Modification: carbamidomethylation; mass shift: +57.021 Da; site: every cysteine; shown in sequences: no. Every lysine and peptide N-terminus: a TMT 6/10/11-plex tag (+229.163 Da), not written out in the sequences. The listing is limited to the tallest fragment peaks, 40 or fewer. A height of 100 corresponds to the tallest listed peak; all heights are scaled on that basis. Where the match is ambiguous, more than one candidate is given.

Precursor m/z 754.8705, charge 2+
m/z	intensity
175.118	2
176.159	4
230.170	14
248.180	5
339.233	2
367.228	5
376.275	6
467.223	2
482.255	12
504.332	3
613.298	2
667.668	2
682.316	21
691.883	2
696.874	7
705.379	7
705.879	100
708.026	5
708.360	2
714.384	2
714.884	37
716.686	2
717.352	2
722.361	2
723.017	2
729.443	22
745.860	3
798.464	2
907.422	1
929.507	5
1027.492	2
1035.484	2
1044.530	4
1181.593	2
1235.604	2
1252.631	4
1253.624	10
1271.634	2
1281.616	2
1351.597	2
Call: HDMS[Phospho]PQQK [0.99]
Modified residues: phosphorylation on S4 | Precursor mass error: +0.3 ppm | Intensity explained: 65% | Bonds covered: 6 of 7 | Protein: Serrate RNA effector molecule homolog (srrt, Q66I22) | Taxon: Danio rerio | Order not fixed by the main ion series: P5-Q6
Fragment assignments:
| m/z | ion |
|---|---|
| 230.17 | tag ion |
| 339.23 | a1 |
| 367.23 | b1 |
| 376.28 | y1 |
| 482.26 | b2 |
| 504.33 | y2 |
| 613.30 | b3 |
| 682.32 | b4-H3PO4 |
| 705.88 | prec-H3PO4++ |
| 729.44 | y4 |
| 745.86 | prec-H2O++ |
| 798.46 | y5-H3PO4 |
| 907.42 | b6-H3PO4 |
| 929.51 | y6-H3PO4 |
| 1035.48 | b7-H3PO4 |
| 1044.53 | y7-H3PO4 |

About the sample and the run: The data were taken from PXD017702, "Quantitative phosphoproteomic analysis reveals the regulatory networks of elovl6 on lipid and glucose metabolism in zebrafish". The sample derives from Danio rerio. Conditions of this sample: material: liver; extract: IMAC phosphopeptide enrichment; tmt mix: wild type and elovl6 knockout livers. Digestion protease: trypsin. Acquisition: HCD on Q Exactive Plus.